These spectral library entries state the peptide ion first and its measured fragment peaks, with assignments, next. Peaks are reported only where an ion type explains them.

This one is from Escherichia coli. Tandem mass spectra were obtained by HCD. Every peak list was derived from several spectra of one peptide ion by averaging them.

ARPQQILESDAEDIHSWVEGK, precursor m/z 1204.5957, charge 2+
ion 204.134: 12 (y(2))
ion 211.119: 23 (b(2)-NH3)
ion 225.098: 14 (HS internal)
ion 226.119: 9 (PQ internal)
ion 228.146: 13 (b(2))
ion 274.118: 14 (SW internal)
ion 315.166: 16 (y(3)-H2O)
ion 333.177: 18 (y(3))
ion 432.245: 19 (y(4))
ion 618.323: 28 (y(5))
ion 694.399: 10 (b(6))
ion 705.357: 37 (y(6))
ion 727.349: 8 (b(13)++)
ion 807.486: 11 (b(7))
ion 842.414: 24 (y(7))
ion 852.420: 27 (b(15)++)
ion 886.932: 29 (b(16)-H2O++)
ion 895.937: 33 (b(16)++)
ion 936.525: 21 (b(8))
ion 955.499: 22 (y(8))
ion 979.970: 15 (b(17)-H2O++)
ion 988.977: 12 (b(17)++)
ion 1038.511: 20 (b(18)++)
ion 1103.032: 24 (b(19)++)
ion 1131.541: 10 (b(20)++)
ion 1138.585: 39 (b(10))
ion 1195.594: 26 (precursor-H2O++)
ion 1196.091: 43 (precursor-NH3++)
ion 1270.605: 14 (y(11))
ion 1338.665: 12 (b(12))
ion 1453.691: 100 (b(13))
ion 1566.774: 43 (b(14))
ion 1675.843: 9 (a(15))
ion 1703.837: 19 (b(15))
ID confidence: firm, 99%

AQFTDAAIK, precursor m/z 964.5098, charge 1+
ion 84.081: 7 (imm(K-NH3))
ion 86.097: 23 (imm(L/I))
ion 101.071: 9 (imm(Q))
ion 120.081: 8 (imm(F))
ion 129.102: 9 (y(1)-H2O)
ion 147.113: 46 (y(1))
ion 200.103: 100 (b(2))
ion 231.112: 8 (FT-H2O internal)
ion 249.123: 8 (FT internal)
ion 258.109: 27 (DAA internal)
ion 260.196: 23 (y(2))
ion 288.119: 20 (TDA internal)
ion 331.233: 47 (y(3))
ion 347.171: 25 (b(3))
ion 359.157: 31 (TDAA internal)
ion 364.149: 21 (FTD internal)
ion 402.270: 84 (y(4))
ion 430.202: 7 (b(4)-H2O)
ion 435.185: 21 (FTDA internal)
ion 448.216: 8 (b(4))
ion 517.299: 27 (y(5))
ion 545.239: 8 (b(5)-H2O)
ion 546.219: 22 (b(5)-NH3)
ion 563.245: 12 (b(5))
ion 616.270: 8 (b(6)-H2O)
ion 617.252: 22 (b(6)-NH3)
ion 618.339: 12 (y(6))
ion 634.284: 29 (b(6))
ion 687.306: 10 (b(7)-H2O)
ion 705.320: 45 (b(7))
ion 765.409: 26 (y(7))
ID confidence: firm, 99%